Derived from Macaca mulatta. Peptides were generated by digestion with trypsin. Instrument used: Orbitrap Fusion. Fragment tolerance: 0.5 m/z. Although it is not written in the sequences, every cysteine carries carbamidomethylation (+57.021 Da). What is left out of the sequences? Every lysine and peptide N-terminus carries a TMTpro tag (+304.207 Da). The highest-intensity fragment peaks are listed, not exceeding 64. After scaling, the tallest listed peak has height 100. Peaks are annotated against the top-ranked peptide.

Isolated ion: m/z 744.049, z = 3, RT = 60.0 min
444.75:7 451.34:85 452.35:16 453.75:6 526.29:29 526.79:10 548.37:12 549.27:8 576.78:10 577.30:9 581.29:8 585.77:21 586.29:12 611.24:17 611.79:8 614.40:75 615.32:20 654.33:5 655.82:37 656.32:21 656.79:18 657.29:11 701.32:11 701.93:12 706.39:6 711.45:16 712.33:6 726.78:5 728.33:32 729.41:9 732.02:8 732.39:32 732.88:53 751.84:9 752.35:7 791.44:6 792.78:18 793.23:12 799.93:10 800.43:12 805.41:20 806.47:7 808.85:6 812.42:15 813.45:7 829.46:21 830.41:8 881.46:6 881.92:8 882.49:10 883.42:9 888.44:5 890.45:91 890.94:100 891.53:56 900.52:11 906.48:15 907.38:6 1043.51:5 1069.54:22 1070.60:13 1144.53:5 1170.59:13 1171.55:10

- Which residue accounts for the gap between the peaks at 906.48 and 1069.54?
  Observed difference: 163.06. Matching residue: tyrosine (Y). Residue mass: 163.06.

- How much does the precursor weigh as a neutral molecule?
  Subtract 1.00728 from the m/z and multiply the result by 3: 2229.125 Da.

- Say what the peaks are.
  451.34	y1
614.40	y2
728.33	y3
829.46	y4
900.52	y5
581.29	y7²⁺
706.39	b4
805.41	b5
906.48	b6
1069.54	b7
1170.59	b8
585.77	b8²⁺
701.32	b10²⁺
751.84	b11²⁺
808.85	b12²⁺
890.45	b13²⁺
812.42	y4-NH3
1043.51	y6-NH3
1144.53	y7-NH3
888.44	b6-H2O
526.29	b7-H2O²⁺
576.78	b8-H2O²⁺
799.93	b12-H2O²⁺
881.46	b13-H2O²⁺
882.49	y5-H2O or y12-H2O²⁺
452.35	y1 13C
615.32	y2 13C
729.41	y3 13C
806.47	b5 13C
813.45	y4-NH3 13C
830.41	y4 13C
907.38	b6 13C
1070.60	b7 13C
1171.55	b8 13C

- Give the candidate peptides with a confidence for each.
  SGEQVTYTCATNYK [firm]